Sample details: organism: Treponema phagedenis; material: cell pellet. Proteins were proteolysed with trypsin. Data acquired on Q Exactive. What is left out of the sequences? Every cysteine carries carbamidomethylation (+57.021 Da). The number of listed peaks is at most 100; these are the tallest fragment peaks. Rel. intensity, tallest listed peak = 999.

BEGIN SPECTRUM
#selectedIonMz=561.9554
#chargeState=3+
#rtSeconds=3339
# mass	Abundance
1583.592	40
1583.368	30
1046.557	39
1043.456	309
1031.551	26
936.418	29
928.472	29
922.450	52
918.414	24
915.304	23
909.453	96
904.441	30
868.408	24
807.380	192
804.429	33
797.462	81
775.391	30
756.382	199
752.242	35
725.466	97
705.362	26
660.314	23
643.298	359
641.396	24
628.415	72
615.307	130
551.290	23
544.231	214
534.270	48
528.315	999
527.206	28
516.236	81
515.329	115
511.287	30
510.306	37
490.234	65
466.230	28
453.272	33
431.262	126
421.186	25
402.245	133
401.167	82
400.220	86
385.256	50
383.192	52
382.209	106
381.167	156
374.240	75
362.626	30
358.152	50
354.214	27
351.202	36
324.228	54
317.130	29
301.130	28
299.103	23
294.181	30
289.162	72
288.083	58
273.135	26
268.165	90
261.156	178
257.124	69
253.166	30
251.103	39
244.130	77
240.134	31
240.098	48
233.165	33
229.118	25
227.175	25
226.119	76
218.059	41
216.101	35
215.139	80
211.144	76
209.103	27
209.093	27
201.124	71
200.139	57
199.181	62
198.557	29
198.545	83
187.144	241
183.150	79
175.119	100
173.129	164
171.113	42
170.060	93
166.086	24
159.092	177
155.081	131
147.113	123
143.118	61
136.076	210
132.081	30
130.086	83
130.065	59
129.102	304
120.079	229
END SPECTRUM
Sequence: WGHYVIGDDIPGLNK
Confidence in the match: confident, 99%
Molecular formula: C78H114N20O22
Theoretical neutral mass: 1682.8417 Da
Share of listed intensity explained: 50%
Cleavages seen: 10 of 14
Observed mass: 1682.844 Da
Interpreted peaks: {"y1-H2O": 129.10, "y1-NH3": 130.09, "immonium Y": 136.08, "y1": 147.11, "immonium W": 159.09, "y2-NH3": 244.13, "y2": 261.16, "int. IPG": 268.17, "int. GDD": 288.08, "int. GHY": 358.15, "y3": 374.24, "b3": 381.17, "int. PGLN": 382.21, "int. DIPG": 383.19, "int. IGDD": 401.17, "y4": 431.26, "y5-NH3": 511.29, "a4": 516.24, "y5": 528.32, "b4": 544.23, "a5": 615.31, "y6": 641.40, "b5": 643.30, "b6": 756.38, "y9": 928.47, "b9": 1043.46}
Apparently also in the isolation window: CGVPLIEIVSKPDMK (3+), giving b2 218.06, b3 317.13, y4 490.23, y6 705.36, y7 804.43, y9 1046.56